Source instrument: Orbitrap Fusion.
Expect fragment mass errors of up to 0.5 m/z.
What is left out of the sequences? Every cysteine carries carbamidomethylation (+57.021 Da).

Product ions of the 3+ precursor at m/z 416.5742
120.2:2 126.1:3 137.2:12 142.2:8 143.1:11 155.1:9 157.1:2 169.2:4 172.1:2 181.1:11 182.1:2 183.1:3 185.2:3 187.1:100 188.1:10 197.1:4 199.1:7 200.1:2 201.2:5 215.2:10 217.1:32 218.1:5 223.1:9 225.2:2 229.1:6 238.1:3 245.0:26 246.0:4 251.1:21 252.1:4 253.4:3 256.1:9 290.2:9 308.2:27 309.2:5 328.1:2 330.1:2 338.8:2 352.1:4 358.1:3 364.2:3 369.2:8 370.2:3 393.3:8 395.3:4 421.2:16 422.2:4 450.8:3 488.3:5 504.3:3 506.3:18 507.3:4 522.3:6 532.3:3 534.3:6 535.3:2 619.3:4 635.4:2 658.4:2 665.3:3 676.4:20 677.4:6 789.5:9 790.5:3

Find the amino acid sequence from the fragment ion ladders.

Since the precursor at m/z 416.5742 has charge 3+, its neutral mass is 1246.701 Da.

The y ladder begins at 19.018 (water plus a proton) and is read from the C-terminus:
y ion 155.1: +136.1 = an open gap
y ion 256.1: +101.0 = T
y ion 369.2: +113.1 = L/I
y ion 506.3: +137.1 = H
y ion 619.3: +113.0 = L/I
y ion 676.4: +57.1 = G
y ion 789.5: +113.1 = L/I
Gap between the last y ion and the whole peptide (MH+): 458.2 = an open gap

From these steps alone: (458.2 Da)LGLHLT(136.1 Da). Leu and Ile weigh the same, so both are written L.

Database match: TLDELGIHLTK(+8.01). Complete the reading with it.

TLDE weighs 458.201, for the gap of 458.2.
K(+8.01) weighs 136.109, for the gap of 136.1.
Its calculated mass is 1246.701 Da, and the precursor gives 1246.701.

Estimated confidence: 0.99
Explained peaks: 155.1 y1+ | 256.1 y2+ | 369.2 y3+ | 506.3 y4+ | 619.3 y5+ | 676.4 y6+ | 338.8 y6++ | 789.5 y7+ | 395.3 y7++ | 215.2 b2+ | 137.2 y1-H2O+ | 238.1 y2-H2O+ | 197.1 b2-H2O+ | 187.1 a2+ | 370.2 y3+ isotope | 507.3 y4+ isotope | 677.4 y6+ isotope | 790.5 y7+ isotope